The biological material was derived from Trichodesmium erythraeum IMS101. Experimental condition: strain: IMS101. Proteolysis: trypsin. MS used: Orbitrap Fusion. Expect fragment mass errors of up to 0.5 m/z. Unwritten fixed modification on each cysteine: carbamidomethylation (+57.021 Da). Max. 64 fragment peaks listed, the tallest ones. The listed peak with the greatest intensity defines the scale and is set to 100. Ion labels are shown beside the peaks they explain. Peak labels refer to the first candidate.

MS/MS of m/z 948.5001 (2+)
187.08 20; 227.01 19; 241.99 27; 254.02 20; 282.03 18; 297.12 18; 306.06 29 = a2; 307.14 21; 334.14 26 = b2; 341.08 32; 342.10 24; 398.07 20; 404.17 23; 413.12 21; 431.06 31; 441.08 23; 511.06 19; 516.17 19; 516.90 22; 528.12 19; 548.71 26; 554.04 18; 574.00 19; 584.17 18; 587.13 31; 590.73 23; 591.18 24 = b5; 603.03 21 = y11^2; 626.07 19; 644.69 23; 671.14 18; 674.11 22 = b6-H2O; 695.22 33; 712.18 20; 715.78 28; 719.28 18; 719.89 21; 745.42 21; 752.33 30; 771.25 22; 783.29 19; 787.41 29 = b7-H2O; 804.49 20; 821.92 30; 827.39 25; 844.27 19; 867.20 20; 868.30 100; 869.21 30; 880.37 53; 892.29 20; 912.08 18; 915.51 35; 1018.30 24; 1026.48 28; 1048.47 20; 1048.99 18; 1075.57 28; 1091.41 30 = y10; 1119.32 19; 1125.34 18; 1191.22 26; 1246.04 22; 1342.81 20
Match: WFVASTIIGATTMEQLK
Assignment confidence: 90%
Modified residues: none; Elemental formula: C87H138N20O25S; Theoretical neutral mass: 1894.9863 Da; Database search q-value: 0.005; Protein: Protein tas (Tery_2669, Q111G2); Observed mass: 1894.986 Da; Order taken from the database: W1-F2, V3-S5, I8-K17